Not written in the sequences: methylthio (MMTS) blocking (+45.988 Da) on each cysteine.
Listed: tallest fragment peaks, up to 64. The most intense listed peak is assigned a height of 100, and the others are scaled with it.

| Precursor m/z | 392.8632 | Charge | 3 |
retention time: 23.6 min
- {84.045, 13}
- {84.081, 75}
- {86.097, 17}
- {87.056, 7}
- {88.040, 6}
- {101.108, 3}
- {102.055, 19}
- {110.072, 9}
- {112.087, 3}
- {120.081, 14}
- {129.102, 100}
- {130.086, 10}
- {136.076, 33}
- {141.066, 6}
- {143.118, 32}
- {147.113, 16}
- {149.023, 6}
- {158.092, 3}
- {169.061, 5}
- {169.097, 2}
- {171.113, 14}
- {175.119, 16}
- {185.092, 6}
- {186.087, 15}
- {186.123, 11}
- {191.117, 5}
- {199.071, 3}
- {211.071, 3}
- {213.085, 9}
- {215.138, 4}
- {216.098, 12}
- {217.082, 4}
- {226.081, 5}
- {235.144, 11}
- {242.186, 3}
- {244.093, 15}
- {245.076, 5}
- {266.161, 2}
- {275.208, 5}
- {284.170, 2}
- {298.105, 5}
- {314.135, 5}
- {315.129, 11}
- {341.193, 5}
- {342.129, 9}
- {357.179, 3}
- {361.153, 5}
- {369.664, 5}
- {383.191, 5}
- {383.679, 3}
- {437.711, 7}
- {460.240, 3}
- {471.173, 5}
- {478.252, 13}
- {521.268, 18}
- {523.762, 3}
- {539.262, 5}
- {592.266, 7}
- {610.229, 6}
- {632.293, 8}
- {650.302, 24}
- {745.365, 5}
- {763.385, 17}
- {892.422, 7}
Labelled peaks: 129.102 y1-H2O | 84.081 K-NH3 immonium | 143.118 a2 | 650.302 y6 | 102.055 E immonium | 86.097 L/I immonium | 763.385 y7 | 147.113 y1 | 171.113 b2 | 84.045 E-H2O immonium | 478.252 y4 | 315.129 int(ANE) | 130.086 y1-NH3 | 110.072 H immonium | 632.293 y6-H2O | 437.711 y8-H2O²⁺ | 892.422 y8 | 87.056 N immonium | 88.040 D immonium | 341.193 y3 | 539.262 y10²⁺ | 101.108 K immonium | 460.240 y4-H2O | 357.179 int(NEL) | 266.161 y2-H2O | 284.170 y2
Assignment: VANELGDHGHK (prob. 99%)
PTMs: none
Chemical formula: C49H77N17O17
Calculated mass: 1175.5683 Da
Error: -0.5 ppm
Share of listed intensity explained: 60%
Cleavages seen: 9 of 10
Source protein: Probable ATP-dependent RNA helicase DHR1 (ECM16, Q04217)
Location: 462-472
Protein's organism: Saccharomyces cerevisiae
Observed mass: 1175.568 Da

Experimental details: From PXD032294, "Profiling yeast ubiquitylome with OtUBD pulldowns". Species sampled: Saccharomyces cerevisiae. The study tests an affinity resin built from a high-affinity ubiquitin-binding domain (OtUBD) for enriching ubiquitylated proteins from budding yeast lysates. One experiment compares OtUBD resin with a control resin under native and denaturing lysis. A second compares OtUBD-enriched ubiquitylomes of wild-type yeast with E3 ligase deletion strains (bre1Δ, pib1Δ) by label-free quantitation. Sample conditions: material: whole cell lysate, affinity pulldown eluate; medium: YPD; time: mid-exponential phase. The protease here was trypsin. Instrument of acquisition: Q Exactive.